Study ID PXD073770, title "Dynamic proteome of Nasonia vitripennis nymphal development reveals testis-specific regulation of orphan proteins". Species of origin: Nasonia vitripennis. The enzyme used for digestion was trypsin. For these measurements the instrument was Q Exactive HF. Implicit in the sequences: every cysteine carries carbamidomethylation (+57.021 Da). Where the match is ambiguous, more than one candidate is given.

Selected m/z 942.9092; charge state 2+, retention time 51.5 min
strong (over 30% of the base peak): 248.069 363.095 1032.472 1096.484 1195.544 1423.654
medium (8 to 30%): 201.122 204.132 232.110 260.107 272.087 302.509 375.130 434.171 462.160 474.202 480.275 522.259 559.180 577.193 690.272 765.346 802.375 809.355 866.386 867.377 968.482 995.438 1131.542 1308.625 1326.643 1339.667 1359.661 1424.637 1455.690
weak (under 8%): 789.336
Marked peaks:
522.259	y4
765.346	y6
866.386	y7
995.438	y8
1096.484	y9
1195.544	y10
1308.625	y11
1423.654	y12
248.069	b2
363.095	b3
462.160	b4
577.193	b5
690.272	b6
789.336	b7
1032.472	y9-CH4SO
1131.542	y10-CH4SO
1359.661	y12-CH4SO
559.180	b5-H2O
434.171	a4
201.122	VT internal
375.130	CDV internal
Candidate: SCDVDLVTETDQM(ox)VEK (probable, 90%)
PTMs: oxidation on M13
Molecular formula: C75H125N19O33S2
Error: -4.8 ppm
Share of listed intensity explained: 75%
Bond coverage: 10 of 15
Residues whose order the peaks leave open: S1-C2, D11-Q12, M13-K16